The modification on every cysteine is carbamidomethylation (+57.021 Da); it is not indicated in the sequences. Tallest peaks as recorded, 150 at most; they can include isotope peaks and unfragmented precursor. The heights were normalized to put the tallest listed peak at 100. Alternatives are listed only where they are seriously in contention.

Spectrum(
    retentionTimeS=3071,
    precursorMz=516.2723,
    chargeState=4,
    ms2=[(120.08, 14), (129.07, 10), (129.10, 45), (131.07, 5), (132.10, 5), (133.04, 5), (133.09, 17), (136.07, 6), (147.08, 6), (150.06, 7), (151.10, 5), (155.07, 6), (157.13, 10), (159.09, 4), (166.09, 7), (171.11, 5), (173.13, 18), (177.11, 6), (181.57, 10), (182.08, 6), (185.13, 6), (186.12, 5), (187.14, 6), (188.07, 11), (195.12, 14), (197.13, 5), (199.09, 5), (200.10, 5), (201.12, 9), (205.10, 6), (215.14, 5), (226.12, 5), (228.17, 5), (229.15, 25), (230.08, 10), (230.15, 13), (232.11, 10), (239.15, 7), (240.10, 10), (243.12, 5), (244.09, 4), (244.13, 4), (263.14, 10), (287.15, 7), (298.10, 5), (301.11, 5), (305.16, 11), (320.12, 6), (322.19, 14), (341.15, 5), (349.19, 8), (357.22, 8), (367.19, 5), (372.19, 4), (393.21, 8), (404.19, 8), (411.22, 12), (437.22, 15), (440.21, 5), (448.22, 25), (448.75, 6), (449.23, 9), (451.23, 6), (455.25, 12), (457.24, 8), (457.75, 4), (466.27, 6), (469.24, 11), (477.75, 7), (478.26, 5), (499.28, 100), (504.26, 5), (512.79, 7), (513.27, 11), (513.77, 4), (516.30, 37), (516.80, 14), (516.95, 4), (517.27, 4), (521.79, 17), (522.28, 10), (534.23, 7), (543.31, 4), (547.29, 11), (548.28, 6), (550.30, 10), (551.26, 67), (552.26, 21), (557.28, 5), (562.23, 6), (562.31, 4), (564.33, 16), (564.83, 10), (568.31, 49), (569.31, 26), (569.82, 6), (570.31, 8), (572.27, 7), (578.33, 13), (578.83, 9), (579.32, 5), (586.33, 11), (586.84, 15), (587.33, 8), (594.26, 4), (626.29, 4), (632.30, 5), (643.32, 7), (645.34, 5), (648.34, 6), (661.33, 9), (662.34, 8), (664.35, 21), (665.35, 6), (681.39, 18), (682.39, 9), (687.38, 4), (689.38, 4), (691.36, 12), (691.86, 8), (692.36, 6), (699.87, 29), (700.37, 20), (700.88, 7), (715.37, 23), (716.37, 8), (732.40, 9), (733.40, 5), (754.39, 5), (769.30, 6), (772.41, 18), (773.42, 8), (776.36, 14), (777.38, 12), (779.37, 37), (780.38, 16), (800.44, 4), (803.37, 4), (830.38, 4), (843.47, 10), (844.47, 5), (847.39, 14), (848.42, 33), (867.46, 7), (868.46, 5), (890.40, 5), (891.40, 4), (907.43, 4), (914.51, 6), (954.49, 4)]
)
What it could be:
1. SIRTQEKAQLQDLNDRF | 99%
Chemical formula: C87H144N28O30 | Intensity explained: 33% | Bond coverage: 14 of 16 | Species: Homo sapiens | Neutral mass: 2061.060 Da
Annotated peaks: 120.08 Imm-F, 166.09 y1, 173.13 a2, 201.12 b2, 305.16 y2-NH3, 322.19 y2, 349.19 b6-H2O 2+, 357.22 b3, 437.22 y3, 448.75 b8-H2O 2+, 457.24 QEKA internal, 457.75 b8 2+, 512.79 b9-H2O 2+, 513.27 b9-NH3 2+, 513.77 b9-NH3 2+ iso1, 521.79 b9 2+, 534.23 y4-NH3, 551.26 y4, 552.26 y4 iso1, 578.33 b10 2+, 578.83 b10 2+ iso1, 586.33 b5, 587.33 b5 iso1, 664.35 y5, 665.35 y5 iso1, 687.38 a6, 691.36 b12-NH3 2+, 691.86 b12-NH3 2+ iso1, 692.36 b12-NH3 2+ iso2, 699.87 b12 2+, 700.37 b12 2+ iso1, 700.88 b12 2+ iso2, 715.37 b6, 716.37 b6 iso1, 779.37 y6, 780.38 y6 iso1, 843.47 b7, 844.47 b7 iso1, 890.40 y7-NH3, 891.40 y7-NH3 iso1, 907.43 y7, 914.51 b8

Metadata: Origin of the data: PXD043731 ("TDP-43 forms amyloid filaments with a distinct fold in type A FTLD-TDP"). Organism: Homo sapiens. The sample was digested using chymotrypsin. The peptide ions were fragmented by HCD; the mass spectrometer was Orbitrap Eclipse.